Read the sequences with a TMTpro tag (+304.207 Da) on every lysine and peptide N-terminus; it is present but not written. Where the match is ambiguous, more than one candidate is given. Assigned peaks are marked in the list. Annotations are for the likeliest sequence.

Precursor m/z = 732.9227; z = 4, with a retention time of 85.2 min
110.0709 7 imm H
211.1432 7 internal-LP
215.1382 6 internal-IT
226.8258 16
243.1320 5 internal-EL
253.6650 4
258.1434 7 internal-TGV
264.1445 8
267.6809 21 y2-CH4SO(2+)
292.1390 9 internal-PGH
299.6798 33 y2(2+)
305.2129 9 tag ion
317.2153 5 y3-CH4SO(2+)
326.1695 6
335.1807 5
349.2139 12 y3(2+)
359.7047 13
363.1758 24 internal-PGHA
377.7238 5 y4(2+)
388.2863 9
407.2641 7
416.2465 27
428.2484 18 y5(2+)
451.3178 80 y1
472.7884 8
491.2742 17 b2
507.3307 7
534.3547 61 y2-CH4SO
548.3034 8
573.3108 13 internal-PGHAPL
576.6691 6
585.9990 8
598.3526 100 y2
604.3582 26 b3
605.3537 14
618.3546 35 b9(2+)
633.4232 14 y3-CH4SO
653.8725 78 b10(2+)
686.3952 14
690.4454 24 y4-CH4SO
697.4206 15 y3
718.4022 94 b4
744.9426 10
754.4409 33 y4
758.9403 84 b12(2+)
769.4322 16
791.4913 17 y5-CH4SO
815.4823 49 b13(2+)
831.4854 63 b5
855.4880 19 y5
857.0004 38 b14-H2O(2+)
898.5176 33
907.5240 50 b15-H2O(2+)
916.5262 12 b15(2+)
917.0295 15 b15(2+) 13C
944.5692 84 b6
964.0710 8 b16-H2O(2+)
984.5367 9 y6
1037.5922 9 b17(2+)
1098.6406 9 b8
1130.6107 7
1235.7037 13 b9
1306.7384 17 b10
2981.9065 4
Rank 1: GELNILPGHAPLITTLETGVM[Oxidation]K
How sure: 0.99
Also possible: none
Molecular formula: C119[13C]14H224N28[15N]4O38S
Precursor mass error: -1.2 ppm
Backbone bonds with an ion: 17 of 21
Source protein: ATP synthase epsilon chain (atpC, Q6MGM8)
Protein positions: 30-51
Organism: Bdellovibrio bacteriovorus
Observed mass: 2927.662 Da
Order taken from the database: G1-E2, P7-G8, P11-L12

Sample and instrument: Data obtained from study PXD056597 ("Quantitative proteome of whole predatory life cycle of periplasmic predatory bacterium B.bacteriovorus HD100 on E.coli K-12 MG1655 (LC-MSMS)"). The origin of the sample is Bdellovibrio bacteriovorus HD100. Conditions of this sample: strain: HD100 and K-12 MG1655; material: cell pellet; genotype: wild type; medium: Ca/HEPES buffer. The digestion used trypsin. Measured on Orbitrap Fusion Lumos.